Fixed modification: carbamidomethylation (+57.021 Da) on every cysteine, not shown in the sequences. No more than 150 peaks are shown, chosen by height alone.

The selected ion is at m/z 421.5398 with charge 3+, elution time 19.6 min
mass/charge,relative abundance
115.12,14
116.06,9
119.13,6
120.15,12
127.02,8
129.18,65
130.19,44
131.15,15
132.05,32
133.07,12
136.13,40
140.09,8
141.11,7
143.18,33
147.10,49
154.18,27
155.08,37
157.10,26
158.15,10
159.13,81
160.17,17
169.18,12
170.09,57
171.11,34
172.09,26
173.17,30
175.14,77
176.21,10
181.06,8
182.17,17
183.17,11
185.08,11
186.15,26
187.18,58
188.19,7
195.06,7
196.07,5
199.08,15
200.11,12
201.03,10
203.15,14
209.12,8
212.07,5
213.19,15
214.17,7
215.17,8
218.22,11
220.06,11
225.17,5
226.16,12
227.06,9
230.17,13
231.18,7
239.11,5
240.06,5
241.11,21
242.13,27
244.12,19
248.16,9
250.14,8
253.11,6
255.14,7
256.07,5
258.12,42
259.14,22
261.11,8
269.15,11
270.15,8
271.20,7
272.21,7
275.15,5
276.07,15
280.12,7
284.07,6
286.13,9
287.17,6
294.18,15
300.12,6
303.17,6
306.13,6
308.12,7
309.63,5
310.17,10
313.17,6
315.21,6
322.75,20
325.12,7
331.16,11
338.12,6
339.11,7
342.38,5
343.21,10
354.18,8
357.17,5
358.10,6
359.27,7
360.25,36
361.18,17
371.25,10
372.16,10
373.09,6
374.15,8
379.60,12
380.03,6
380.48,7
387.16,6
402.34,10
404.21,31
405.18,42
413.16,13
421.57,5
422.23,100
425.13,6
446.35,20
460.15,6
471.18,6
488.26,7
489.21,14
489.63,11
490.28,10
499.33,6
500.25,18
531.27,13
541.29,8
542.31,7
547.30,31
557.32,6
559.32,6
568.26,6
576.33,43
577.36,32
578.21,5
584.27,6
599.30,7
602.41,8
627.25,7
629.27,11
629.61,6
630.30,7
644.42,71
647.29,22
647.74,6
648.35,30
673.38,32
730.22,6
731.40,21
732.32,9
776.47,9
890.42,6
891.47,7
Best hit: WVSDQASEGKR
Match confidence: confident, 99%
Modified residues: none | Error: -6.0 ppm | Explained intensity: 15% | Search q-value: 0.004 | From protein: Protein kinase domain-containing protein (AB1Y20_004484, A0AB34IY78) | Order not fixed by the main ion series: W1-V2, S7-E8
Fragment annotation: 157.10 [y_1-H2O]; 159.13 [imm. W]; 175.14 [y_1]; 258.12 [a_2]; 286.13 [b_2]; 303.17 [y_2]; 360.25 [y_3]; 488.26 [b_4]; 489.21 [y_4 or y_9(2+)]; 576.33 [y_5]; 647.29 [y_6]; 890.42 [y_8]

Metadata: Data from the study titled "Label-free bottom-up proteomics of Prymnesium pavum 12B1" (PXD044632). Taxonomy: Prymnesium parvum. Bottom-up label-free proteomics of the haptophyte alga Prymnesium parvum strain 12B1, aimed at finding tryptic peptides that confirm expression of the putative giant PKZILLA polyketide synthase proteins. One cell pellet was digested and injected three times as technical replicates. Cleaved with trypsin. Acquisition details: instrument Orbitrap Fusion, fragmentation HCD. Fragment m/z values are accurate only to about 0.5.